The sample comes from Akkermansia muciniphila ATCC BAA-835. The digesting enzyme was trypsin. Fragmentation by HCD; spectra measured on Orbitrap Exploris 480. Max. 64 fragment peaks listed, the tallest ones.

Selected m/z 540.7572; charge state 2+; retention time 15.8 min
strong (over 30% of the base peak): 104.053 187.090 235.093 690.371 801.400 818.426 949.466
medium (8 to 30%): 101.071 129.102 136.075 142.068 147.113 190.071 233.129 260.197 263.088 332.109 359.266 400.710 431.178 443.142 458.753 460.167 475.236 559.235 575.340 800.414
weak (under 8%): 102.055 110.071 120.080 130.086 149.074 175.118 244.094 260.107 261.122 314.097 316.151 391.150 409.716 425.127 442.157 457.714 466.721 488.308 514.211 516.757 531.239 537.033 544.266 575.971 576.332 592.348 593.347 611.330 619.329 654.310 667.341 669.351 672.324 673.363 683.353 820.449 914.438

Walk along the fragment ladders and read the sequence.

The precursor m/z of 540.7572 at charge 2+ translates to a neutral mass of 1079.500 Da.

y series read C-terminus first; origin at water plus a proton (19.018):
y1 147.113: +128.095 = K
y2 260.197: +113.084 = L/I
y3 359.266: +99.069 = V
y4 488.308: +129.042 = E
y5 575.340: +87.032 = S
y6 690.371: +115.031 = D
y7 818.426: +128.055 = Q
y8 949.466: +131.040 = M
Subtracting the last y ion from MH+: 131.04 = M

b series, N-terminal end first, starting from the mass of a proton (1.007):
b2 263.088: +262.081 = tentatively D + F, or D + M(+15.99), or M + M, order unknown
b3 391.150: +128.062 = Q

The peptide in the match is MMQDSEVIK, at 1079.499 Da by calculation. The masses do not tell L from I, so that choice is not read from the ladders.

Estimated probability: 0.99
Fragment annotation:
  101.071 Q immonium
  102.055 E immonium
  104.053 M immonium
  129.102 y1-H2O
  130.086 y1-NH3
  147.113 y1
  235.093 a2
  244.094 internal QD
  260.107 internal MQ
  260.197 y2
  263.088 b2
  314.097 internal DSE-H2O
  316.151 internal SEV
  332.109 internal DSE
  359.266 y3
  391.150 b3
  400.710 y7-H2O 2+
  409.716 y7 2+
  431.178 internal DSEV
  460.167 internal QDSE
  466.721 y8-NH3 2+
  475.236 y8 2+
  488.308 y4
  575.340 y5
  690.371 y6
  800.414 y7-H2O
  801.400 y7-NH3
  818.426 y7
  949.466 y8